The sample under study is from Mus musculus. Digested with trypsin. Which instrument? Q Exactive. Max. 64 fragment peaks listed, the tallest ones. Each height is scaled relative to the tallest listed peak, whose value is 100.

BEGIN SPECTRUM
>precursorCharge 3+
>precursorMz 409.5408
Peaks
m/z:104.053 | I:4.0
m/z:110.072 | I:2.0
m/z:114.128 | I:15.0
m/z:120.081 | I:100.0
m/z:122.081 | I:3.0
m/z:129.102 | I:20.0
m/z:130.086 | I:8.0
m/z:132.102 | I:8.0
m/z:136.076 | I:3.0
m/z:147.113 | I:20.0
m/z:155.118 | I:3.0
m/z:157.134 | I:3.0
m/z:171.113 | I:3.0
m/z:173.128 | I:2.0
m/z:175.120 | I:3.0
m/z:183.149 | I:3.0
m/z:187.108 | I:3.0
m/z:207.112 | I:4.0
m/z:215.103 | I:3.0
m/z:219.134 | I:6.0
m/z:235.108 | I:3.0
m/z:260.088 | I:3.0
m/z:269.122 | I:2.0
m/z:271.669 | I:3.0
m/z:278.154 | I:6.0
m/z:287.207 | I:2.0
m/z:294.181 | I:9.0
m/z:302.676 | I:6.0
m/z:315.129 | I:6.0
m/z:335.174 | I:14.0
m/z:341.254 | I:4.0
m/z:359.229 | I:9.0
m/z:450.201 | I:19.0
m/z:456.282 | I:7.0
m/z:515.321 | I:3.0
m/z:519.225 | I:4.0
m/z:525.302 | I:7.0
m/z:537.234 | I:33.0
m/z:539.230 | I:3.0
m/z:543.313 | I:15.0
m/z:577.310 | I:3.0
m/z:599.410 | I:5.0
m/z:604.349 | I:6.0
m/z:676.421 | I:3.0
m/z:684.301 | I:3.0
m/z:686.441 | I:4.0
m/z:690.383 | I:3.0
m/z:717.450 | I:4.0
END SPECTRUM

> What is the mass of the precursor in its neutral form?
With 1.00728 as the proton mass, (m/z − 1.00728) × 3 = 1225.601 Da.

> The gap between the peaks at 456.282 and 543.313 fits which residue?
They sit 87.031 apart, and that matches serine (S) (residue mass 87.032).

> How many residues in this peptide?
It contains 11 residues.

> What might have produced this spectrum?
- KVLDSFSN(deam)GMK (99%)

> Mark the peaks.
104.05 imm(M) | 120.08 imm(F) | 129.10 y(1)-H2O | 130.09 y(1)-NH3 | 147.11 y(1) | 207.11 internal SF-CO | 235.11 internal SF | 260.09 internal SN(deam)G | 269.12 y(5)(2+) | 278.15 y(2) | 335.17 y(3) | 341.25 b(3) | 450.20 y(4) | 456.28 b(4) | 515.32 a(5) | 519.23 y(5)-H2O | 525.30 b(5)-H2O | 537.23 y(5) | 543.31 b(5) | 684.30 y(6) | 690.38 b(6)

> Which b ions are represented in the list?
b3, b4, b5 and b6.

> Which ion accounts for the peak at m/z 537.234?
The signal at m/z 537.234 corresponds to y(5), namely the last 5 residues (SNGMK), charge 1+.

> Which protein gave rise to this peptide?
Hemoglobin subunit beta (HBB, P02070, Bos taurus), residues 65 to 75.

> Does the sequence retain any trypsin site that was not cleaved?
Missed cleavages: 1; C-terminal to K1.